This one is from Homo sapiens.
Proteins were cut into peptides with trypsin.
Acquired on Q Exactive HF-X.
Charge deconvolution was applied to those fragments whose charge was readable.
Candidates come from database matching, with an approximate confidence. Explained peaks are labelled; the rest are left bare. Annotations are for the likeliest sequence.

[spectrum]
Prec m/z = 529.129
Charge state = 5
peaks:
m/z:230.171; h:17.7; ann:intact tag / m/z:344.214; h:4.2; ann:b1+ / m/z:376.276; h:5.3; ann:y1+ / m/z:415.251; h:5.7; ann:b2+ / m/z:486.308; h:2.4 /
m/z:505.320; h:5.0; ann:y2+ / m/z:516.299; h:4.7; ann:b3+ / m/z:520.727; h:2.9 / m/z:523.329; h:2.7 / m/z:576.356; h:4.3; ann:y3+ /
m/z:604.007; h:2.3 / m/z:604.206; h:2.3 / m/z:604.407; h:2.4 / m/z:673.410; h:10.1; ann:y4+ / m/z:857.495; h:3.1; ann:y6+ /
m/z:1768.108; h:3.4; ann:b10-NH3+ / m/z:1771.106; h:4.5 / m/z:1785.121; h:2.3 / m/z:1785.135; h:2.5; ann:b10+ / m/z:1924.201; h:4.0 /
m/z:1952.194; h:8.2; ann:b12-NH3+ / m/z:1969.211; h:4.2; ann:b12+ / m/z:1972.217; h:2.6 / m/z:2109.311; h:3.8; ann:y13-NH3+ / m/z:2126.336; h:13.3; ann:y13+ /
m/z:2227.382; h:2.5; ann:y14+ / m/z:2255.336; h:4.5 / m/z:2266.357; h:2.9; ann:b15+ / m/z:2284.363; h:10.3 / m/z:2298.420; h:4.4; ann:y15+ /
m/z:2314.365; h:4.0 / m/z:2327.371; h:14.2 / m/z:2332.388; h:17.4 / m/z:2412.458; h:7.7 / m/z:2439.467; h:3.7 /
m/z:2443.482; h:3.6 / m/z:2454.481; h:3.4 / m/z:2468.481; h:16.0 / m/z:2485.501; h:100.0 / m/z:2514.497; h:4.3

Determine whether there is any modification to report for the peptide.
Modified: yes (a TMT 6/10/11-plex tag on the N-terminus, a TMT 6/10/11-plex tag on K6, a TMT 6/10/11-plex tag on K9 and a TMT 6/10/11-plex tag on K16).

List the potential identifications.
(tmt)-NATPTK(tmt)SIK(tmt)RPSPAEK(tmt)
Est. probability: 99%

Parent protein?
Echinoderm microtubule-associated protein-like 4 (EML4, Q9HC35), residues 165 to 180.

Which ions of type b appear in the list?
b1, b2, b3, b10, b12 and b15.

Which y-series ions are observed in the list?
y1, y2, y3, y4, y6, y13, y14 and y15.

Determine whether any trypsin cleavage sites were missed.
2, C-terminal to K6 and K9.